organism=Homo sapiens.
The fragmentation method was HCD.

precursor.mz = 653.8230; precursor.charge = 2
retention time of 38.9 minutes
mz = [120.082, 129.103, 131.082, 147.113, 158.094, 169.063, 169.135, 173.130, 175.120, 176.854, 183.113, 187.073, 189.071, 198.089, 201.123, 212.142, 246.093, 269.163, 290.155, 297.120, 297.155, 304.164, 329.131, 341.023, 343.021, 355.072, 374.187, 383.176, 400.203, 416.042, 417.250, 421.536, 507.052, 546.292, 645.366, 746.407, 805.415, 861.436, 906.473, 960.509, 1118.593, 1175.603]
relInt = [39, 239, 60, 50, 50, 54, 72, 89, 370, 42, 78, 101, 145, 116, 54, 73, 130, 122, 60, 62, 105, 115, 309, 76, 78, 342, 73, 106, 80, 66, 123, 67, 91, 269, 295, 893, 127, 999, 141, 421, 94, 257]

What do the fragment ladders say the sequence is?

The uncharged mass of the precursor at m/z 653.8230 (2+) is 1305.631 Da.

Beginning at water plus a proton (19.018), read the y ions from the C-terminus:
y1 175.120: +156.102 = R
y2 304.164: +129.044 = E
y3 417.250: +113.086 = L/I
y4 546.292: +129.042 = E
y5 645.366: +99.074 = V
y6 746.407: +101.041 = T
y7 861.436: +115.029 = D
y8 960.509: +99.073 = V
y? 1175.603: +215.094 = possibly N + T, or Q + S
Beyond the last y ion, up to the whole peptide (MH+): 131.04 = M

For the b series, read from the N-terminus and start from a proton (1.007):
b2 189.071: +188.064 = possibly G + M, or S + T
b3 246.093: +57.022 = G

Across the two ladders, b 189.071 to the complement of y 1175.603: 57.03 = G
Across the two ladders, b 246.093 to the complement of y 960.509: 101.04 = T

The matching sequence is MGGTVDTVELER, which has a calculated mass of 1305.623 Da. The masses do not tell L from I, so that choice is not read from the ladders.

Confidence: high, 99%
Peak identities: 158.094 -> y1-NH3; 173.130 -> internal-TV-CO; 175.120 -> y1; 183.113 -> internal-TV-H2O; 189.071 -> b2; 201.123 -> internal-TV; 246.093 -> b3; 304.164 -> y2; 329.131 -> b4-H2O; 417.250 -> y3; 546.292 -> y4; 645.366 -> y5; 746.407 -> y6; 861.436 -> y7; 960.509 -> y8; 1175.603 -> y11